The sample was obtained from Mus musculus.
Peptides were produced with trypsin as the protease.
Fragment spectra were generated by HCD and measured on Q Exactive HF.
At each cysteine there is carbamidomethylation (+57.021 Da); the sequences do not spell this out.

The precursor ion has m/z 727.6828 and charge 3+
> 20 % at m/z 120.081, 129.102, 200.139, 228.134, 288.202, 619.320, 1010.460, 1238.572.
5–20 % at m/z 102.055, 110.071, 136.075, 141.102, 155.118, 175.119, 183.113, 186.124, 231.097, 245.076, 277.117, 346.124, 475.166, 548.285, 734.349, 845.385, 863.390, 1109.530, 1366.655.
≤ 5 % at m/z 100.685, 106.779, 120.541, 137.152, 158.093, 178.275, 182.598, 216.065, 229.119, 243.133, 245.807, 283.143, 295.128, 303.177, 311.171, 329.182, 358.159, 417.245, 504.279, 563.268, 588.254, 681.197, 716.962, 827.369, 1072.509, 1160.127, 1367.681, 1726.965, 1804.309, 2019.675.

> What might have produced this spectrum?
NITEDELKEVFEDAMEIR
Probability: 99%
Other possibilities: none in contention

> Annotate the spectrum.
mz,ion
102.06,imm E
120.08,imm F
158.09,y1-NH3
175.12,y1
200.14,a2
228.13,b2
229.12,internal EV
231.10,internal TE
243.13,internal EL
245.08,internal ED
277.12,internal FE
288.20,y2
311.17,b3-H2O
329.18,b3
346.12,internal TED
358.16,internal DEL
417.25,y3
475.17,internal TEDE
504.28,internal KEVF
548.29,y4
619.32,y5
734.35,y6
845.39,y7-H2O
863.39,y7
1010.46,y8
1072.51,b9
1109.53,y9
1238.57,y10
1366.66,y11

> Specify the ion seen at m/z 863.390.
The peak at m/z 863.390 is assigned to y7, which represents the last 7 residues (EDAMEIR), charge 1+.

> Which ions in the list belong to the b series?
b2, b3 and b9.

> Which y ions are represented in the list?
y1, y2, y3, y4, y5, y6, y7, y8, y9, y10 and y11.

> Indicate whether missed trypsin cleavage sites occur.
Yes, 1: after K8.